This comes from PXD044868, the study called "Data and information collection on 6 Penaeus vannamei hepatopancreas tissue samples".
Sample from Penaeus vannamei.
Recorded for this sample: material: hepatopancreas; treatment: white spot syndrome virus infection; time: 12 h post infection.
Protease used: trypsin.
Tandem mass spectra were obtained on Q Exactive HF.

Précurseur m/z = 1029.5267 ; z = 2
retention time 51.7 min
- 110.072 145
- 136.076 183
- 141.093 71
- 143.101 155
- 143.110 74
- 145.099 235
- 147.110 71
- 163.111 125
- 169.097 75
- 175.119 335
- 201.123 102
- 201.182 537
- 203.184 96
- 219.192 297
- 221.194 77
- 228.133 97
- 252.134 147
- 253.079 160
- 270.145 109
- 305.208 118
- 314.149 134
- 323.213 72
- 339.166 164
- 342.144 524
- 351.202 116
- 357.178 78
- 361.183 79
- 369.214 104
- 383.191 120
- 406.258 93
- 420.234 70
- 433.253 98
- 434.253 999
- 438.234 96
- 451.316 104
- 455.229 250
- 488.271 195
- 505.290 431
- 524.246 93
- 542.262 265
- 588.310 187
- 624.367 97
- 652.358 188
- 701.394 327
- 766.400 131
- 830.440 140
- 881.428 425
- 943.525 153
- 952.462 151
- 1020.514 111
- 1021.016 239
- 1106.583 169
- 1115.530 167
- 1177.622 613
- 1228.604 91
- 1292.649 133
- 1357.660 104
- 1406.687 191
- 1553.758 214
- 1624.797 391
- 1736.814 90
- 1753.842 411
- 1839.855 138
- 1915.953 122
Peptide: (+304.21)-EAFNN(+0.98)AYLELGGLGER (0.99)
Formula: C84[13C]7H140N23[15N]O30; Monoisotopic mass: 2057.0372 Da; Precursor error: +0.8 ppm; Bond coverage: 12 of 15; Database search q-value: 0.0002; Neutral mass: 2057.039 Da; Residues whose order the peaks leave open: G11-L13, G14-E15
Matched peaks: 136.076 imm(Y) | 175.119 y1 | 228.133 internal LGG | 357.178 internal ELGG | 361.183 y3 | 406.258 a1 | 434.253 b1 | 505.290 b2 | 588.310 y6 | 624.367 a3 | 652.358 b3 | 701.394 y7 | 766.400 b4 | 830.440 y8 | 881.428 b5 | 943.525 y9 | 952.462 b6 | 1020.514 precursor-H2O++ | 1021.016 precursor-NH3++ | 1106.583 y10 | 1115.530 b7 | 1177.622 y11 | 1228.604 b8 | 1292.649 y12 | 1357.660 b9 | 1406.687 y13 | 1553.758 y14 | 1624.797 y15